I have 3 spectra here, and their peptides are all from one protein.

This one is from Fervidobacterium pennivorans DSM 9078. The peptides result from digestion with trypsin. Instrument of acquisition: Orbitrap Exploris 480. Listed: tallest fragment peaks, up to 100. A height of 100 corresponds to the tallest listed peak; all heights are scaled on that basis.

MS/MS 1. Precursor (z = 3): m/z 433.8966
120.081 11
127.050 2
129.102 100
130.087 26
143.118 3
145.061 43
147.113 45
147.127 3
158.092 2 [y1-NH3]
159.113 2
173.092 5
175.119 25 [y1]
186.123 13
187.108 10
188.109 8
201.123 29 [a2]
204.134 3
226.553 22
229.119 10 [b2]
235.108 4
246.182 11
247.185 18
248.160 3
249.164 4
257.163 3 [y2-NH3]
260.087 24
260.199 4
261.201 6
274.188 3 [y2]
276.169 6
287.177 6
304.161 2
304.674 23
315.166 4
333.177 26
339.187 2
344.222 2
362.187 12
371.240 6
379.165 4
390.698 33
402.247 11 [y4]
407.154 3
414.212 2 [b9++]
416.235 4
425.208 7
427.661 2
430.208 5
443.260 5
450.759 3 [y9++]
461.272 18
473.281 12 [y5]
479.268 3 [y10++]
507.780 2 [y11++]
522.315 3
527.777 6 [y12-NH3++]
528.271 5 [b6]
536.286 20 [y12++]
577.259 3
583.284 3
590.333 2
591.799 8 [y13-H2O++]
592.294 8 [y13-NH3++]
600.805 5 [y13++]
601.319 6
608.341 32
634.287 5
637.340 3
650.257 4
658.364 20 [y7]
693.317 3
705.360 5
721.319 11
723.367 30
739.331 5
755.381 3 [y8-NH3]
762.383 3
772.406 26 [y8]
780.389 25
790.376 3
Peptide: VEGGGKNGQAGAVR (firm, 99%)
Another precursor seems to contribute: SGDFKGEK (2+), giving b2 145.061, y1 147.113, b3 260.087, y3 333.177, b4 407.154, y4 461.272, y5 608.341, b7 721.319, y6 723.367, y7 780.389

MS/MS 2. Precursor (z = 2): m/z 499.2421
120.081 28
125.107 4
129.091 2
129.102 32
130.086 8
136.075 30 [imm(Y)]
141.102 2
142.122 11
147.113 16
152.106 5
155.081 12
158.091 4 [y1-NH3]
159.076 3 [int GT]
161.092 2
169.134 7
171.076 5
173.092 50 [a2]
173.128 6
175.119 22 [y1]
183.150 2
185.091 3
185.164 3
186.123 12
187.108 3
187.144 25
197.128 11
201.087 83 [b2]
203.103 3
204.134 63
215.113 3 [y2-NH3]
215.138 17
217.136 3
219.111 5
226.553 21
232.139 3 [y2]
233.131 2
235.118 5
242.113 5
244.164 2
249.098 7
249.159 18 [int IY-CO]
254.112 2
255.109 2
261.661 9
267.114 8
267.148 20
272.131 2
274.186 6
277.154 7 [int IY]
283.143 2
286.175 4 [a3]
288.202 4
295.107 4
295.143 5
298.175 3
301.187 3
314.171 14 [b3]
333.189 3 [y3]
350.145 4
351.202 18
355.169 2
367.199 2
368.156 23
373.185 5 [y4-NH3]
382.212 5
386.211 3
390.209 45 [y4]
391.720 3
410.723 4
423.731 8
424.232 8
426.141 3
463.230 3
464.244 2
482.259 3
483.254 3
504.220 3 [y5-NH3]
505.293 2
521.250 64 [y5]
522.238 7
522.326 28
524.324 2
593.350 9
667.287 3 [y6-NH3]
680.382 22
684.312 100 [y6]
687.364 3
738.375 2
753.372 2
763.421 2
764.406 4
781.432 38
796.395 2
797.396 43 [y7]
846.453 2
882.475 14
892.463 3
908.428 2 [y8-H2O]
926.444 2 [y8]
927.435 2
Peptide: AEIYMGTGR (firm, 99%)

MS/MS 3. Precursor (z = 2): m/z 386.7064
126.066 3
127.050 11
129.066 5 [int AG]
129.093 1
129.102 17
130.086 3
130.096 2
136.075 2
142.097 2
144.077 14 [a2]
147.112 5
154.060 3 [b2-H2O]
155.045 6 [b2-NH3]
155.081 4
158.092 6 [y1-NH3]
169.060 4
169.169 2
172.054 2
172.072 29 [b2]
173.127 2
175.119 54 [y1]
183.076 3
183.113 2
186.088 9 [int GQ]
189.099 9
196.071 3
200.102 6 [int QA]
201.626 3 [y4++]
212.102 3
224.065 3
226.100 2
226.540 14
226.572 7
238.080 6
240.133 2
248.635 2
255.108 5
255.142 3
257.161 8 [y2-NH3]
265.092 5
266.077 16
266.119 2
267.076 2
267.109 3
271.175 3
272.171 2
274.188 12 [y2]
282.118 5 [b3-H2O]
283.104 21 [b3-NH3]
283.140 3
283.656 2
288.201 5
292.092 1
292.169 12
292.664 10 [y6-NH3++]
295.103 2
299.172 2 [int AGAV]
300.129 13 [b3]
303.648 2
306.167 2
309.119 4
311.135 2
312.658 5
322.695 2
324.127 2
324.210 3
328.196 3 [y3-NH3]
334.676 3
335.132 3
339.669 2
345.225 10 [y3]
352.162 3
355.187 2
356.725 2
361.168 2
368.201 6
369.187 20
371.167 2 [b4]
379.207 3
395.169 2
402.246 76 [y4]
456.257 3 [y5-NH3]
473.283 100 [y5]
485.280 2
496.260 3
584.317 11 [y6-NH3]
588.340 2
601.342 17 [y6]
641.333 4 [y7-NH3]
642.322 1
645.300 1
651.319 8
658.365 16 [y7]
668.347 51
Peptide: NGQAGAVR (firm, 99%)

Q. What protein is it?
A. Small ribosomal subunit protein uS9 (rpsI, H9U9R5).

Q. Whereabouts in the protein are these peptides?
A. AEIYMGTGR (2-10), VEGGGKNGQAGAVR (69-82), NGQAGAVR (75-82).

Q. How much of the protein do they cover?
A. Sequence coverage is 17% (23 of 132 residues).